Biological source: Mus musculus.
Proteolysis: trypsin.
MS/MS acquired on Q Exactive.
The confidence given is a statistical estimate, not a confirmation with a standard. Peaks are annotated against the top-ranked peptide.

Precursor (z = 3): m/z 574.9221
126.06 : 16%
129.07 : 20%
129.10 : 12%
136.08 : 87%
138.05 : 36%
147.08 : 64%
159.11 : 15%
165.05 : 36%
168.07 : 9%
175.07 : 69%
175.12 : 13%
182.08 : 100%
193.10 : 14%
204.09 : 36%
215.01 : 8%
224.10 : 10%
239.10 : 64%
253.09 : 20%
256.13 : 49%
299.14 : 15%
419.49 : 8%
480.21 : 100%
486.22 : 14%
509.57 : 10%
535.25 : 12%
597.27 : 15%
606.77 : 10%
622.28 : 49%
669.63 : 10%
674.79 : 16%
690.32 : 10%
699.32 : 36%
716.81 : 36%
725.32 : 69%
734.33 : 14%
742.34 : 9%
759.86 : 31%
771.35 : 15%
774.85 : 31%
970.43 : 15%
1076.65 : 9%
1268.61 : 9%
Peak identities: 182.08 = y1; 239.10 = y2; 480.21 = y5; 674.79 = y13^2; 725.32 = y14^2; 774.85 = y15^2; 175.07 = b2; 622.28 = b12^2; 699.32 = b14^2; 771.35 = b16^2; 256.13 = b3-H2O; 147.08 = a2; 129.07 = internal AG; 299.14 = internal PGSG; 136.08 = immonium Y
Putative peptide: SSVTTAGHHHNNPGSGY (prob. 90%)
Mass error: -3.6 ppm; Intensity explained: 64%; Backbone bonds with an ion: 7 of 16; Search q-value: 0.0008; Protein match: Glutamate receptor ionotropic, NMDA 2B (Grin2b, Q01097); Taxon: Mus musculus; Precursor neutral mass: 1721.744 Da; Peptide ends: one end was not made by the enzyme; Order not fixed by the main ion series: T5-N12, P13-G14